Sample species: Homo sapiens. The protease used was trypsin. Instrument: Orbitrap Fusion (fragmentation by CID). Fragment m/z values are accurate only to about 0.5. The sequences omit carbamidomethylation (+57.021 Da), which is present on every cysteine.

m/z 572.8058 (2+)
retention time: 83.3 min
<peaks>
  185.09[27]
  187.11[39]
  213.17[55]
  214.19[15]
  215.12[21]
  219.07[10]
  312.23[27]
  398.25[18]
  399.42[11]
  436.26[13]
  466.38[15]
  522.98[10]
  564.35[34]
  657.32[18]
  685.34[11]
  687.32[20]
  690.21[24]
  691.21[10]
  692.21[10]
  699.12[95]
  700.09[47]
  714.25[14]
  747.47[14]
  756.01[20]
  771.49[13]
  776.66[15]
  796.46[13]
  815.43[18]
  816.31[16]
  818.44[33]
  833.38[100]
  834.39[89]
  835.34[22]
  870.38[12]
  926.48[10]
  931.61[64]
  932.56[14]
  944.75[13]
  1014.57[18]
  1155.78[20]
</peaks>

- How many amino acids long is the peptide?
  Residue count: 11.

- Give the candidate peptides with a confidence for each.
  {"LVVPATQCGSL": "99%"}

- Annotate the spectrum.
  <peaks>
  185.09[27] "a2"
  187.11[39] "?"
  213.17[55] "b2"
  214.19[15] "?"
  215.12[21] "?"
  219.07[10] "y2"
  312.23[27] "b3"
  398.25[18] "?"
  399.42[11] "?"
  436.26[13] "y4"
  466.38[15] "?"
  522.98[10] "?"
  564.35[34] "?"
  657.32[18] "?"
  685.34[11] "?"
  687.32[20] "?"
  690.21[24] "?"
  691.21[10] "?"
  692.21[10] "?"
  699.12[95] "?"
  700.09[47] "?"
  714.25[14] "?"
  747.47[14] "?"
  756.01[20] "?"
  771.49[13] "?"
  776.66[15] "?"
  796.46[13] "?"
  815.43[18] "y8-H2O"
  816.31[16] "?"
  818.44[33] "?"
  833.38[100] "y8"
  834.39[89] "?"
  835.34[22] "?"
  870.38[12] "?"
  926.48[10] "b9"
  931.61[64] "?"
  932.56[14] "?"
  944.75[13] "?"
  1014.57[18] "y10-NH3"
  1155.78[20] "?"
</peaks>